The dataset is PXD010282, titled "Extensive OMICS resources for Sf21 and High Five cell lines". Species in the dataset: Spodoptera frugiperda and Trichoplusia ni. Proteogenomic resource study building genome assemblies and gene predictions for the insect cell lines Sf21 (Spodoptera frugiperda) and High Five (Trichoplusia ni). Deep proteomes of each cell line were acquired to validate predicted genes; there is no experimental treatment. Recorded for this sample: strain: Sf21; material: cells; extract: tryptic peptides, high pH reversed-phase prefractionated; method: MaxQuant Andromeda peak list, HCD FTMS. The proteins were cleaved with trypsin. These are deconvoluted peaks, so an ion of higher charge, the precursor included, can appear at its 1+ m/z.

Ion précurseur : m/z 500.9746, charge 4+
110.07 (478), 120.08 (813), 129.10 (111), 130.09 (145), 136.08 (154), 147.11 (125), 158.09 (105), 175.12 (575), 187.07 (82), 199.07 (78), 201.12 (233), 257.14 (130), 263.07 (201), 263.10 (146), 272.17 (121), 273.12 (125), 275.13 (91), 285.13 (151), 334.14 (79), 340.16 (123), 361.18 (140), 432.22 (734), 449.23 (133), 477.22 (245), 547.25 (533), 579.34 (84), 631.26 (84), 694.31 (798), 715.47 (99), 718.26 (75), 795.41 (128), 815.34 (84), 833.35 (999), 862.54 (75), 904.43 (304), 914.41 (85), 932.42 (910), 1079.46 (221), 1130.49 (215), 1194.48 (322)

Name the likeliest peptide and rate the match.
TTHHPSGDVM[Oxidation]DIFDAADR (0.99)

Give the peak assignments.
833.35 [b8+], 932.42 [b9+], 120.08 [Imm-F], 694.31 [y6+], 432.22 [y4+], 175.12 [y1+], 547.25 [y5+], 110.07 [Imm-H], 1194.48 [b11+], 904.43 [a9+], 477.22 [b4+], 1079.46 [b10+], 1130.49 [b11-CH4SO+], 263.07 [int(M[Oxidation]D)], 263.10 [int(FD)], 361.18 [y3+], 449.23 [a4+], 273.12 [y2-NH3+], 340.16 [b3+], 158.09 [y1-NH3+], 275.13 [int(HH)], 914.41 [b9-H2O+], 815.34 [b8-H2O+], 187.07 [int(DA)], 334.14 [int(FDA)]

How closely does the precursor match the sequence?
The mass error is -0.1 ppm, as the calculated m/z is 500.9746.